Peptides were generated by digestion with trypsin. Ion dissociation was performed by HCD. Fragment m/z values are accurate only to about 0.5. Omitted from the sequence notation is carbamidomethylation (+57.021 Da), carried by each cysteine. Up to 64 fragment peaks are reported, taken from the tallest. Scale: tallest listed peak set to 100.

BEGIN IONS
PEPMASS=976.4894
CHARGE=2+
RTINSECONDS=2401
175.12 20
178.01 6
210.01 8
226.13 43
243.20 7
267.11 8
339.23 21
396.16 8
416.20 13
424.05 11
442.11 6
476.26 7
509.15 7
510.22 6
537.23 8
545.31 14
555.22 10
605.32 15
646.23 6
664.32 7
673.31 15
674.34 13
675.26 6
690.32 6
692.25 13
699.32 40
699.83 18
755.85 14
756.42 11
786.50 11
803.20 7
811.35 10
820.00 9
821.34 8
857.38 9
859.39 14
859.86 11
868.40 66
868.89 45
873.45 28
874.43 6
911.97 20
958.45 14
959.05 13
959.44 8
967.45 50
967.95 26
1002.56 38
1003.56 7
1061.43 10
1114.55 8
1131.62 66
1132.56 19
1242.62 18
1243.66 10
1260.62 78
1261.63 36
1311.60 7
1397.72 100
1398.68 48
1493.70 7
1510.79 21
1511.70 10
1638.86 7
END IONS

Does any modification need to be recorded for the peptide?
No, there is none to report.

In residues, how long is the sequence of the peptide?
It has 16 residues.

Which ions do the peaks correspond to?
175.12 y(1) +R | 416.20 y(3) +QL | 545.31 y(4) +E | 673.31 y(5) +K | 786.50 y(6) +L | 873.45 y(7) +S | 1002.56 y(8) +E | 1131.62 y(9) +E | 1260.62 y(10) +E | 1397.72 y(11) +H | 699.32 y(11)^2 | 1510.79 y(12) +L | 755.85 y(12)^2 | 1638.86 y(13) +Q | 820.00 y(13)^2 | 868.40 y(14)^2 +P | 911.97 y(15)^2 +S | 442.11 b(4) | 555.22 b(5) +L | 692.25 b(6) +H | 821.34 b(7) +E | 1114.55 y(9)-NH3 | 1242.62 y(10)-H2O | 690.32 y(11)-H2O^2 | 1493.70 y(12)-NH3 | 424.05 b(4)-H2O | 537.23 b(5)-H2O | 1061.43 b(9)-H2O | 664.32 a(6) | 967.45 precursor-H2O^2 | 874.43 y(7) 13C | 1003.56 y(8) 13C | 1132.56 y(9) 13C | 1261.63 y(10) 13C | 1398.68 y(11) 13C | 1511.70 y(12) 13C

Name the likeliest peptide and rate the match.
ESPQLHEEESLKEQLR (very high)

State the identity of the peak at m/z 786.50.
m/z 786.50, ion y(6), the last 6 residues (LKEQLR), charge 1+.

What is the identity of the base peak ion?
m/z 1397.72 corresponds to y(11), i.e. the last 11 residues (HEEESLKEQLR), charge 1+.